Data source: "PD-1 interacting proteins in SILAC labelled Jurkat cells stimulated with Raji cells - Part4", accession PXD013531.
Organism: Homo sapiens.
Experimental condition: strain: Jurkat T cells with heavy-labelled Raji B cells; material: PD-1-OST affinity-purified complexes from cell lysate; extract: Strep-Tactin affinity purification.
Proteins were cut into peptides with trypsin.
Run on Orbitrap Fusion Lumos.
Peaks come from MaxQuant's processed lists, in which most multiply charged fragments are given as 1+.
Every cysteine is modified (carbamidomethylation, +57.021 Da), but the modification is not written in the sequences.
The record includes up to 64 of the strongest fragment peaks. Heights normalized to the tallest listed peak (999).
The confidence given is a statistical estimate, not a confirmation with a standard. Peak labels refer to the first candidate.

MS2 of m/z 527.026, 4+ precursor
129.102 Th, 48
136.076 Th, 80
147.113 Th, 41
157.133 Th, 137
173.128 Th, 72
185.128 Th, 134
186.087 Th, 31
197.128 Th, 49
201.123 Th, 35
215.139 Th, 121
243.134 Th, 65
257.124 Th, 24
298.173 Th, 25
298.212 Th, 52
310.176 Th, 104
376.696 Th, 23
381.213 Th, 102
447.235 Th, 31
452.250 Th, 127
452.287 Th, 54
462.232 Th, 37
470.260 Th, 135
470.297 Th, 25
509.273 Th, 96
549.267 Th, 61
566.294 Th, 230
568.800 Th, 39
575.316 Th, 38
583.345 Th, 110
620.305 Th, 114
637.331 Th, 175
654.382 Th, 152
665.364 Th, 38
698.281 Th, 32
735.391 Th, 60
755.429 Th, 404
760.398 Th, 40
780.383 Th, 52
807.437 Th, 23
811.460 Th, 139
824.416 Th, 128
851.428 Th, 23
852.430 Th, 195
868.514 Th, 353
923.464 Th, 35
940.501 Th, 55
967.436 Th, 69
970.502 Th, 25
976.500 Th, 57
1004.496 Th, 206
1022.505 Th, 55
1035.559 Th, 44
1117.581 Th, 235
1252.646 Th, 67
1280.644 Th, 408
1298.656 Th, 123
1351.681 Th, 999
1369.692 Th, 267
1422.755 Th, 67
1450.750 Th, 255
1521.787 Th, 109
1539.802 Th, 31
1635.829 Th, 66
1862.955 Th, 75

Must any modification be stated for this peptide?
Negative.

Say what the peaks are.
129.102 (y1-H2O) | 136.076 (imm(Y)) | 147.113 (y1) | 186.087 (int AN) | 215.139 (a2) | 243.134 (b2) | 257.124 (int ANA) | 310.176 (y2) | 381.213 (y3) | 452.250 (y4) | 549.267 (y5-NH3) | 566.294 (y5) | 620.305 (y6-NH3) | 637.331 (y6) | 807.437 (y8) | 923.464 (y16-NH3 2+) | 970.502 (y9) | 1004.496 (b8-H2O) | 1022.505 (b8) | 1117.581 (b9-H2O) | 1280.644 (b10-H2O) | 1298.656 (b10) | 1351.681 (b11-H2O) | 1369.692 (b11) | 1450.750 (b12-H2O) | 1521.787 (b13-H2O) | 1539.802 (b13) | 1635.829 (b14-H2O) | 1862.955 (y16)

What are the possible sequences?
ELYERPPHLYAVANAAYK
Probability: 99%

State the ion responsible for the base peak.
Identity of m/z 1351.681: b11-H2O - the first 11 residues (ELYERPPHLYA), charge 1+ after loss of water.

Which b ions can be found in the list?
b2, b8, b10, b11 and b13.

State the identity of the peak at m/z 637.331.
The ion at m/z 637.331 is y6, corresponding to the last 6 residues (ANAAYK), charge 1+.